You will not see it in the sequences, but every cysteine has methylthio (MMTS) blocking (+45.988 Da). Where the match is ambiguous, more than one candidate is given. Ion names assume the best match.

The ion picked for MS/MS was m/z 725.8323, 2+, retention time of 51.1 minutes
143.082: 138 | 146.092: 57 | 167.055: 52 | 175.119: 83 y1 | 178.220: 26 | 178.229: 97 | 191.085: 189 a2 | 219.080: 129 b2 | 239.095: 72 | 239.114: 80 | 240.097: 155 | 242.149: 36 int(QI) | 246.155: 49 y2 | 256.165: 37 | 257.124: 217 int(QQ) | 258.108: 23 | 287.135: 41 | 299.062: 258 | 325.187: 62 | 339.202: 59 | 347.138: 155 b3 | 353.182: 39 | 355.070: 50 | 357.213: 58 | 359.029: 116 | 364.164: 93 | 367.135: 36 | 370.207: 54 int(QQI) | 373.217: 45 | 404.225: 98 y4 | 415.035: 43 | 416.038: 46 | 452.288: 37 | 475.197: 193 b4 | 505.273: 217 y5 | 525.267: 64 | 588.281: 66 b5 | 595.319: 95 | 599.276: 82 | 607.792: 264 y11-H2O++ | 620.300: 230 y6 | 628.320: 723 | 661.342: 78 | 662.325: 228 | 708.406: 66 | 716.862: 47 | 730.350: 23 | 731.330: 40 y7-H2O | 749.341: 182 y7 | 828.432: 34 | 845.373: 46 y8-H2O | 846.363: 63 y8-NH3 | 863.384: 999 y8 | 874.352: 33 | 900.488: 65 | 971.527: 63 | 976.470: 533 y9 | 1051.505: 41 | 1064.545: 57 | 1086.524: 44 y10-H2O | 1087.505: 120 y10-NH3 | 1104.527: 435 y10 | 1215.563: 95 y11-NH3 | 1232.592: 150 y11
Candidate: SMQQINEDTGTAR (almost certain, 99%)
PTMs: none
Monoisotopic mass: 1449.6518 Da
Explained intensity: 58%
Species: Mus musculus
Stretches of unproven order: S1-M2, G10-T11

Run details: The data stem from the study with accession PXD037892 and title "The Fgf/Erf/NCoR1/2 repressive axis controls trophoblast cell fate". The biological source of the sample is Mus musculus. The digesting enzyme was trypsin. Frag. method: HCD.